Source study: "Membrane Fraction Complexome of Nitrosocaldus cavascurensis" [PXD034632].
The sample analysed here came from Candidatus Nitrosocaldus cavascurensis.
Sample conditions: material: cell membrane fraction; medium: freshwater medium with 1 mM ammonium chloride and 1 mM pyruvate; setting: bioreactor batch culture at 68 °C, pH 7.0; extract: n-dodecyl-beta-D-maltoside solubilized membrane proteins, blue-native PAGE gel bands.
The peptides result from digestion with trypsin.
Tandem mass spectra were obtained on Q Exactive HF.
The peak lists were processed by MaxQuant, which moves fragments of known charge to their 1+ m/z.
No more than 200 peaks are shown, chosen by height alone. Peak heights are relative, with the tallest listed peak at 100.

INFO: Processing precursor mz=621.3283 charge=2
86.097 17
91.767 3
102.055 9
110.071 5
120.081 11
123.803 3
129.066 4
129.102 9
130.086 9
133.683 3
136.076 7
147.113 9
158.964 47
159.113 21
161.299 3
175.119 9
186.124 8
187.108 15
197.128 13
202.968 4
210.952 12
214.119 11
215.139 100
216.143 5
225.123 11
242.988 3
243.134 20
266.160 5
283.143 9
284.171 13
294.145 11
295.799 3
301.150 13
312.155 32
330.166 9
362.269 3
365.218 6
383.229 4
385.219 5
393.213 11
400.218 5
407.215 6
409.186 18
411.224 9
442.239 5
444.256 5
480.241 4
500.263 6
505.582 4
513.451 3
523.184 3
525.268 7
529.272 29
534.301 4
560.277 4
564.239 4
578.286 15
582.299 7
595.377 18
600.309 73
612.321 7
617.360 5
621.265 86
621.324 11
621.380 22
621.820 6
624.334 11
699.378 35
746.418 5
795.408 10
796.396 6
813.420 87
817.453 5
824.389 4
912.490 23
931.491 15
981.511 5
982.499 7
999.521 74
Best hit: EISVNVASGTHK
Est. probability: 0.99
Modified residues: none
Molecular formula: C52H88N16O19
Monoisotopic mass: 1240.6412 Da
Bonds covered: 10 of 11
Source protein: ABC transporter ATP-binding protein (NCAV_1275, A0A2K5AS24)
Location: 251-262
Taxon: Candidatus Nitrosocaldus
Residues the ladder does not order: E1-I2
Assigned peaks:
a2+	215.139
y8+	813.420
y10+	999.521
y6+	600.309
y7+	699.378
b3-H2O+	312.155
y5+	529.272
y9+	912.490
SV-CO internal	159.113
b2+	243.134
immonium L/I	86.097
SV internal	187.108
SVN internal	301.150
y2+	284.171
b2-H2O+	225.123
VN internal	214.119
parent++	621.324
b6-H2O+	624.334
y8-H2O+	795.408
b4-H2O+	411.224
b3+	330.166
y1+	147.113
y1-H2O+	129.102
SVN-H2O internal	283.143
y1-NH3+	130.086
a1+	102.055
VN-CO internal	186.124
y6-H2O+	582.299
parent-H2O++	612.321
b5-H2O+	525.268
y10-NH3+	982.499
y10++	500.263
y8-NH3+	796.396
parent++ isotope	621.820
y8++	407.215
y3+	385.219
y10-H2O+	981.511
a2+ isotope	216.143
y2-H2O+	266.160
y4+	442.239
immonium H	110.071
SVNV internal	400.218